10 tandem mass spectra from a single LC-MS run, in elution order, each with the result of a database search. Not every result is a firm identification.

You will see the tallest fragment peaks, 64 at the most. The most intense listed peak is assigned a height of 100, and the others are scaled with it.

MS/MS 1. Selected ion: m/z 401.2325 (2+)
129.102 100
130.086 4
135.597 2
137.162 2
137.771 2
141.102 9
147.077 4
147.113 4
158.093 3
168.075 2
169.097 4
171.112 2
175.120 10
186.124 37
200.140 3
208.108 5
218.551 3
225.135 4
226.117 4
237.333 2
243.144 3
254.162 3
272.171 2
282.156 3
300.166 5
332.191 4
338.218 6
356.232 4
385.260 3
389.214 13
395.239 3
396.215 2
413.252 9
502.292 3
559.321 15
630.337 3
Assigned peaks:
129.102	y1-18
130.086	y1-17
147.113	y1
169.097	b2-17
186.124	b2
200.140	y2-18
225.135	b3-18
226.117	b3-17
243.144	b3
272.171	a4
282.156	b4-18
300.166	b4
502.292	y6
559.321	y7
Sequences that fit: {"KGGGAAAAAK": "35%", "KGGQNVAK": "15%"}

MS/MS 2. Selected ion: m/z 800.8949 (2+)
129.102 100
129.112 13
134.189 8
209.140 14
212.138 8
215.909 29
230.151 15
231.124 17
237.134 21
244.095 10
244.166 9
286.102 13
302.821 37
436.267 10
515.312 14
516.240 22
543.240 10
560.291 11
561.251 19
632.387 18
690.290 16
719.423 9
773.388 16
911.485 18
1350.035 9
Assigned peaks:
286.102	b3-18
436.267	VAKH internal
516.240	y5
543.240	b5-18
561.251	b5
632.387	PVAKHV internal
690.290	b6
911.485	y9
Sequences that fit: {"DSTKEEPVAKHVSSS": "60%"}

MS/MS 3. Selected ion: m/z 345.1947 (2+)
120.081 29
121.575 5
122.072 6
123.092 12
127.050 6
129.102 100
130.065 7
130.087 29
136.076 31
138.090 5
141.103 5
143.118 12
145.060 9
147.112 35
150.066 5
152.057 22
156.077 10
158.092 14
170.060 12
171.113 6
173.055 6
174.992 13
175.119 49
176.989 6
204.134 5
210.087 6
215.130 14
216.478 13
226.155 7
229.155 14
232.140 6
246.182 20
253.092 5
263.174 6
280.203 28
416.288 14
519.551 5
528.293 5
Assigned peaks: none
Sequences that fit: not identified

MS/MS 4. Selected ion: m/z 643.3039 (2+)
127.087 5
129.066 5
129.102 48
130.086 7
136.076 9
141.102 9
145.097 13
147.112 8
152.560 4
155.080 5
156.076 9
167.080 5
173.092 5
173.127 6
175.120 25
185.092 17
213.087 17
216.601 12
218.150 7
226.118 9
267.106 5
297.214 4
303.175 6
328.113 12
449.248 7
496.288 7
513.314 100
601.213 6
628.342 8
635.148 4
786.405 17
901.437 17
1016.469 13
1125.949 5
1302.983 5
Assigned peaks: none
Sequences that fit: no reliable match

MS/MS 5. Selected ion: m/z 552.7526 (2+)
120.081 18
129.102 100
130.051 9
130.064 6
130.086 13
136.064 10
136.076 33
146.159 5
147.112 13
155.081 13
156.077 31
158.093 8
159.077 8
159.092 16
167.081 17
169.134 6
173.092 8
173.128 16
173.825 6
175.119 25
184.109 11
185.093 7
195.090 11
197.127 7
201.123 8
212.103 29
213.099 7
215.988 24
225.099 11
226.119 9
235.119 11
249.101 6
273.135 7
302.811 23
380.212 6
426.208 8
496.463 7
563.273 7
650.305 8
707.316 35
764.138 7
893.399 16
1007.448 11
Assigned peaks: none
Sequences that fit: unassigned

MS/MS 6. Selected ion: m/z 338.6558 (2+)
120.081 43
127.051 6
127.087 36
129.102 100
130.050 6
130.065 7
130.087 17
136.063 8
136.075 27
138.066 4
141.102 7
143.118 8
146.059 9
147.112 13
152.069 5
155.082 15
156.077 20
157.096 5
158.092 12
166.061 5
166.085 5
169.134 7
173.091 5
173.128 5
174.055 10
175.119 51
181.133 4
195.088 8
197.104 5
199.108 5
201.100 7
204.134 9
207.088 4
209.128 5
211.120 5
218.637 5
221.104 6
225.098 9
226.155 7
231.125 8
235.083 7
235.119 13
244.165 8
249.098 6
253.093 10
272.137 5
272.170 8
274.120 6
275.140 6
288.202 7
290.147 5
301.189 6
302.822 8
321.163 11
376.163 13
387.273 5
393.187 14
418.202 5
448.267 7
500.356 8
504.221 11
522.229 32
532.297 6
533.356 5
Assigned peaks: none
Sequences that fit: no confident match

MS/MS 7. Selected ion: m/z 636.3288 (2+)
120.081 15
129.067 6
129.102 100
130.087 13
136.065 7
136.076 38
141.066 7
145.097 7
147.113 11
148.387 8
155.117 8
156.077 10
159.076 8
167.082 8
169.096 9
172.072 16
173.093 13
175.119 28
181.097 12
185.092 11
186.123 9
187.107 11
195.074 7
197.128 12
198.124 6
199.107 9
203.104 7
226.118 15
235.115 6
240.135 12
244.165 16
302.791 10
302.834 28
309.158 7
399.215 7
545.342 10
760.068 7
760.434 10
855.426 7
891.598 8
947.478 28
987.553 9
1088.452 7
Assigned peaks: none
Sequences that fit: none found

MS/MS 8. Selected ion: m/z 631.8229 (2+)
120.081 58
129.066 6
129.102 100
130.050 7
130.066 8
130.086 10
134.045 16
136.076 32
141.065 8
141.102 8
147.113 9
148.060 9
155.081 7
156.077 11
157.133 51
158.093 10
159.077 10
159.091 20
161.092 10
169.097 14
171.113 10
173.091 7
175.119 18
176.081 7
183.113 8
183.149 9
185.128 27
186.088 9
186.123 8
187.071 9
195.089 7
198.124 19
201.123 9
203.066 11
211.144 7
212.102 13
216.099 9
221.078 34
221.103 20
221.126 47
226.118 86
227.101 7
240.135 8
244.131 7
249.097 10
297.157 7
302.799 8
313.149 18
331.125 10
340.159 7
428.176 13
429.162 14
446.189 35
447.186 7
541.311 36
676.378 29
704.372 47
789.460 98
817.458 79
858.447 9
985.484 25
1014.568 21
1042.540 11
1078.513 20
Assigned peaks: none
Sequences that fit: unassigned

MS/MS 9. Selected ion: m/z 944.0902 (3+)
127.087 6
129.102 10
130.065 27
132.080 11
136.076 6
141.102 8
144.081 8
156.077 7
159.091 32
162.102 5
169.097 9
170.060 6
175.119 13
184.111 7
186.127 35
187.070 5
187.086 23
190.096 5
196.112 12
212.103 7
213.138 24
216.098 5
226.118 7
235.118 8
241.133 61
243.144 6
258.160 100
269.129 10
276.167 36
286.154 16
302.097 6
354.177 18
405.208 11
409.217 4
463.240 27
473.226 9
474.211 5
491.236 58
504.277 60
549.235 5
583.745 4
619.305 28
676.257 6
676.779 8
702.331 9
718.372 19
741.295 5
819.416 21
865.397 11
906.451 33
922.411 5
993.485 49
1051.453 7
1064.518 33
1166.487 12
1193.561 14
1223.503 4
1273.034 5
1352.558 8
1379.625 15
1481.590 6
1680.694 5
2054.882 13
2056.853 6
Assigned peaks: none
Sequences that fit: unknown

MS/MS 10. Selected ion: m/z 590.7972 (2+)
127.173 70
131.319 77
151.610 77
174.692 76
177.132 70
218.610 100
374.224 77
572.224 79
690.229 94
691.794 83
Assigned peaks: none
Sequences that fit: no peptide assigned

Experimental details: Sample conditions: material: conidial surface peptides (trypsin shaving); medium: potato dextrose agar. The proteins underwent trypsin digestion. The mass spectrometer used for acquisition was Q Exactive HF.